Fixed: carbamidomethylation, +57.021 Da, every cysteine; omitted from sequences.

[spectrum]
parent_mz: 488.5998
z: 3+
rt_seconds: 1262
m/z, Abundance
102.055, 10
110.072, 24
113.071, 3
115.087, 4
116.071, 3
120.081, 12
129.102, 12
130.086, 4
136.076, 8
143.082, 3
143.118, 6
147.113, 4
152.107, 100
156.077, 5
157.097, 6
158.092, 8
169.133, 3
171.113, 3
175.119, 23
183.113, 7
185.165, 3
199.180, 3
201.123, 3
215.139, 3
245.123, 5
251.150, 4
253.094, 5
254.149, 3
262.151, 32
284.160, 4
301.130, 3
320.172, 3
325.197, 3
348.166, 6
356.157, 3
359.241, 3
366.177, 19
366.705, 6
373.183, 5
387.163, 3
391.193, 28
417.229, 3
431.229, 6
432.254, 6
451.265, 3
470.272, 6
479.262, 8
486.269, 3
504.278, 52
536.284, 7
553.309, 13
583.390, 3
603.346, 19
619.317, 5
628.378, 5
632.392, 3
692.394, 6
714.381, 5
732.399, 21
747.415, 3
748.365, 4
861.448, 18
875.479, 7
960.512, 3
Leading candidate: LDHLGK[Crotonyl]EVLESR, probability 99%
Mods: crotonylation on K6
Mass error: -0.3 ppm
Matched intensity: 55%
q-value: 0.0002
Protein: Succinate dehydrogenase flavoprotein subunit (sdhA, P0AC43)
Measured neutral mass: 1462.778 Da
Interpreted peaks: 102.06 immonium E, 110.07 immonium H, 143.12 LG-CO internal, 158.09 y1-NH3, 171.11 LG internal, 175.12 y1, 201.12 a2, 245.12 y2-NH3, 251.15 HL internal, 253.09 DH internal, 254.15 GK[Crotonyl] internal, 262.15 y2, 348.17 b3-H2O, 366.18 b3, 366.71 b6^2, 373.18 y3-H2O, 391.19 y3, 431.23 b7^2, 451.27 a4, 479.26 b4, 486.27 y4-H2O, 504.28 y4, 536.28 b5, 603.35 y5, 732.40 b6, 861.45 b7, 960.51 b8

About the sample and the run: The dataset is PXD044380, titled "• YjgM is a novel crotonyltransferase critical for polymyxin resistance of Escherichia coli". Sample from Escherichia coli. The study asks whether lysine crotonylation occurs in Escherichia coli and how the crotonyltransferase YjgM affects polymyxin resistance through crotonylation of PmrA. Crotonylated peptides were enriched from whole-cell protein digests and analysed by LC-MS/MS. Only one wild-type run is deposited here. Sample details: material: whole-cell protein; genotype: wild type; extract: crotonyl-lysine peptide enrichment. Peptides were generated by digestion with trypsin. The fragmentation method was HCD, and the measurements were made on Q Exactive.